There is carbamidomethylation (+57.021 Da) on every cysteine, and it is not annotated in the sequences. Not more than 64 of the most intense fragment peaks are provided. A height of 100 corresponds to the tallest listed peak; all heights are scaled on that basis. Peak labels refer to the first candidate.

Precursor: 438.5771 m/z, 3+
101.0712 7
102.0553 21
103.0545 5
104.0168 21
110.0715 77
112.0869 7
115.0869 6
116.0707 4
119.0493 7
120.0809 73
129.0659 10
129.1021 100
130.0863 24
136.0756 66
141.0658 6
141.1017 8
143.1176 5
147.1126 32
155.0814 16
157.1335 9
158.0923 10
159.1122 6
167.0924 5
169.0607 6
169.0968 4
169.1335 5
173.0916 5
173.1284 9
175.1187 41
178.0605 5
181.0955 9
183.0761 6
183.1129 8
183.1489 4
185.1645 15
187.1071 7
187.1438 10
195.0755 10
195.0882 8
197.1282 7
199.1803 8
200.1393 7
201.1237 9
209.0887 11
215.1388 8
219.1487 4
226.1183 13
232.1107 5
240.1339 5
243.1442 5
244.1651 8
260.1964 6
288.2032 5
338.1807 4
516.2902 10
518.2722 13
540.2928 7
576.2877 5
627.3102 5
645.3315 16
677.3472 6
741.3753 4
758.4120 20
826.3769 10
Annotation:
- 102.0553: a1
- 112.0869: imm(R-NH3)
- 158.0923: y1-NH3
- 173.0916: a2
- 175.1187: y1
- 183.0761: b2-H2O
- 288.2032: y2
- 516.2902: y4
- 645.3315: y5
- 758.4120: y6
Likeliest peptide: EAINKLENNLR
Certainty: high, 99%
Modified residues: none
Chemical formula: C55H96N18O19
Theoretical neutral mass: 1312.7099 Da
Precursor mass error: -0.3 ppm
Share of listed intensity explained: 16%
Cleavages seen: 5 of 10
Protein: Tyrosine-protein kinase ABL1 (ABL1, P00519)
Stretches of unproven order: E1-K5

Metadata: The sample was prepared from Homo sapiens. Recorded for this sample: strain: HUVEC (primary human umbilical vein endothelial cells); material: endothelial cells; treatment: interleukin 1-beta; extract: cytoplasmic fraction; method: Q Exactive, data-dependent acquisition, label-free. Proteolytic enzyme: trypsin. Fragmentation: HCD.